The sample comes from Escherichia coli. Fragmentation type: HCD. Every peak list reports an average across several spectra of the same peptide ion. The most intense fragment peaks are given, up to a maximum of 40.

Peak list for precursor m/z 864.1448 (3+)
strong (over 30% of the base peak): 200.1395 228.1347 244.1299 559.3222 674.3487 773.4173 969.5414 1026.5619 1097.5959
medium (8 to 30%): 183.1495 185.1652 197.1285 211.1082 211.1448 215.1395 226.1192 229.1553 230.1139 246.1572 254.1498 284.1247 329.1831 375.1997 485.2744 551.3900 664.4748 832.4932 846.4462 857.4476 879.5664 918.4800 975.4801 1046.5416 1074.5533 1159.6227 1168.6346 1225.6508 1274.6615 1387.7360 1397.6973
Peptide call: NLTPLKLVINSGN[+0.9840]GAAGPVVDAIEAR
Confidence: strong, 90%
Lower-ranked matches: NLTPLKLVIN[+0.9840]SGNGAAGPVVDAIEAR - very weak, 10%
Formula: C113H192N32O37
Monoisotopic mass: 2589.4126 Da
Source protein: Phosphomannomutase (manB, P24175)
Residues: 167-192
Residues whose order the peaks leave open: N1-L2, P4-V8, I9-S11, G12-N13, P18-V19, A22-I23, A25-R26
Peak identities, taking the likeliest candidate: {"183.1495": "internal PL-CO", "197.1285": "internal PV", "200.1395": "a2", "211.1082": "b2-NH3", "211.1448": "internal PL", "215.1395": "internal LT", "226.1192": "internal AGP", "228.1347": "b2", "246.1572": "y2", "254.1498": "internal GPV", "329.1831": "b3", "375.1997": "y3", "485.2744": "y9++", "551.3900": "internal PLKLV", "559.3222": "y5", "664.4748": "internal PLKLVI", "674.3487": "y6", "773.4173": "y7", "879.5664": "b8", "969.5414": "y9", "1026.5619": "y10", "1097.5959": "y11", "1168.6346": "y12", "1225.6508": "y13", "1397.6973": "y15"}